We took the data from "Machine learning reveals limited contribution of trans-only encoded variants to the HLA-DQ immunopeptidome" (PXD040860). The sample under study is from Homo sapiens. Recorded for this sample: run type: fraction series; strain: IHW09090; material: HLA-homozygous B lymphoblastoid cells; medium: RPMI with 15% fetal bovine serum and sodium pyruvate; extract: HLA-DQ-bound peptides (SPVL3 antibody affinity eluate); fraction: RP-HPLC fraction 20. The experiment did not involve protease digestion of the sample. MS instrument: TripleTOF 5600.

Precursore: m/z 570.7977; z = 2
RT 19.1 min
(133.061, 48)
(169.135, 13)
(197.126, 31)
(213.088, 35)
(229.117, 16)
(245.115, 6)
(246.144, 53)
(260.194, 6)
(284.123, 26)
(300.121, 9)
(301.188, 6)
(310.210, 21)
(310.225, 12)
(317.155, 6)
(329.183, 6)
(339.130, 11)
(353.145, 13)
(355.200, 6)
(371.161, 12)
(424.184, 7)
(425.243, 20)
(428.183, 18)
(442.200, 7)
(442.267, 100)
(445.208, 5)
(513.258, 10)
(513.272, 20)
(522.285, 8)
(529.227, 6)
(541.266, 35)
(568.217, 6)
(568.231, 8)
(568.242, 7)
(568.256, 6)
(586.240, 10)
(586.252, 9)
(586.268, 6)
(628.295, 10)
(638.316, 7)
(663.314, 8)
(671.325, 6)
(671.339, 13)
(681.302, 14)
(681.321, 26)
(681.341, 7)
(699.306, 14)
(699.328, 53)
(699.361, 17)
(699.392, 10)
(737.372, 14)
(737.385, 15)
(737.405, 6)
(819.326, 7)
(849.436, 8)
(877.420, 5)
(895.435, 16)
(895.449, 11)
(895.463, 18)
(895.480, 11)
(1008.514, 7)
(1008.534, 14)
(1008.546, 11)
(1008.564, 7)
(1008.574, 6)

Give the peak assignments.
[(133.061, "y1"), (246.144, "y2"), (442.267, "y4"), (699.392, "y7"), (371.161, "b4"), (442.200, "b5"), (529.227, "b6"), (586.252, "b7"), (699.328, "b8"), (895.449, "b10"), (1008.534, "b11"), (229.117, "y2-NH3"), (425.243, "y4-NH3"), (353.145, "b4-H2O"), (424.184, "b5-H2O"), (568.231, "b7-H2O"), (681.321, "b8-H2O"), (671.339, "a8"), (213.088, "internal PD"), (284.123, "internal PDA"), (300.121, "internal SPD"), (329.183, "internal ASGI"), (355.200, "internal SGIP"), (541.266, "internal PDASGI")]

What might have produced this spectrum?
ASPDASGIPVIN
P(correct): 99%

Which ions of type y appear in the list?
y1, y2, y4 and y7.

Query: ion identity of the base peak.
mz=442.267; ion=y4; description=the last 4 residues (PVIN), charge 1+

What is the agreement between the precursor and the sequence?
-1.2 ppm, based on a calculated m/z of 570.7984.

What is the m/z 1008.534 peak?
The signal at m/z 1008.534 corresponds to b11, namely the first 11 residues (ASPDASGIPVI), charge 1+.